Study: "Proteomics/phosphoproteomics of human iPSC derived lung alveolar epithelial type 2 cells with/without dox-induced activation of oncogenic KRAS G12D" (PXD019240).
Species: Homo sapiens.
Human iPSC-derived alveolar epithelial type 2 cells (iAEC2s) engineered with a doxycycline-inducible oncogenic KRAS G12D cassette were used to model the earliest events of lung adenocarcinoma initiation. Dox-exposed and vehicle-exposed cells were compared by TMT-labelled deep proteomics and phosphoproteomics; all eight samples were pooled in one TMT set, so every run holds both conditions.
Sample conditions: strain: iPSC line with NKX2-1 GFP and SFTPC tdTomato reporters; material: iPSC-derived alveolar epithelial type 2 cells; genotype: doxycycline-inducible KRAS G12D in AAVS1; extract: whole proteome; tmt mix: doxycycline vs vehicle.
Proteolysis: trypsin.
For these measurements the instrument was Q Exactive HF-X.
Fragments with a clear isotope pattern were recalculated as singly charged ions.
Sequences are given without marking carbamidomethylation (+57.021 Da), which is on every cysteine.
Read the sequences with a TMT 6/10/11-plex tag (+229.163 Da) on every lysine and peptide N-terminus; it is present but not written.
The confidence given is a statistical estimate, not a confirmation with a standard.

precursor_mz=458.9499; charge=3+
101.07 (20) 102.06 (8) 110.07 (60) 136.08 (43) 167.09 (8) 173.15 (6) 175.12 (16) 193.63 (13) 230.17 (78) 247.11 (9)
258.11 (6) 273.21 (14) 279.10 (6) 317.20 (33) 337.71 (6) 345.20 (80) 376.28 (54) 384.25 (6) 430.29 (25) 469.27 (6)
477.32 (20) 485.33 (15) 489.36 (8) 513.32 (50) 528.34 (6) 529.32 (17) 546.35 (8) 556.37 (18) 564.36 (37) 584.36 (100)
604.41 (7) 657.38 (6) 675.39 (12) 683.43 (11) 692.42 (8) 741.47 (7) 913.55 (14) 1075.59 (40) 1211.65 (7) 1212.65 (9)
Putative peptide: SPVAVQSTK (near certain)
Elemental formula: C55[13C]8H109N13[15N]2O18 | Mass error: -0.4 ppm | Explained intensity: 52% | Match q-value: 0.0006 | Measured neutral mass: 1373.828 Da | Residues whose order the peaks leave open: P2-V3
Assigned peaks:
ion	m/z
b4	584.36
whole tag	230.17
y1	376.28
b3	513.32
y3	564.36
b1	317.20
imm Q	101.07
y2	477.32
a4	556.37
a3	485.33
y4-NH3	675.39
b5	683.43
y4	692.42
y3-H2O	546.35
y4-H2O++	337.71